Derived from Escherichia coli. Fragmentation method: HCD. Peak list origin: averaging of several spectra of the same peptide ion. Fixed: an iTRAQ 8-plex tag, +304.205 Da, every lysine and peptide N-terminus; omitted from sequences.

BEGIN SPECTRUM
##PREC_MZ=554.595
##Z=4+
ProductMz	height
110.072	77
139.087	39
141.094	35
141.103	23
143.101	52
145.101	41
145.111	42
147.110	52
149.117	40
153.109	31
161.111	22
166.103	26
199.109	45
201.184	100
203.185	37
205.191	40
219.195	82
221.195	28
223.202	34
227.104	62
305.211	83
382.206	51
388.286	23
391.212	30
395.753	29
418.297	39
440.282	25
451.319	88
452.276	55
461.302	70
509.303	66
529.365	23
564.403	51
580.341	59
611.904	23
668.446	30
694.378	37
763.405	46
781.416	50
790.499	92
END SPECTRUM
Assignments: {"451.319": "y1", "564.403": "y2", "790.499": "y4", "395.753": "y4 2+", "611.904": "y5 2+", "668.446": "y6 2+", "509.303": "b2", "580.341": "b3", "694.378": "b4", "781.416": "b5", "763.405": "b5-H2O", "305.211": "cleaved tag"}
First choice: FGANSVLKPEIK (secure, 99%)
Modifications: only the fixed ones
Chemical formula: C81[13C]21H171N24[15N]3O26
Matched intensity: 35%
Taxon: Escherichia coli
Order not fixed by the main ion series: F1-G2, P9-E10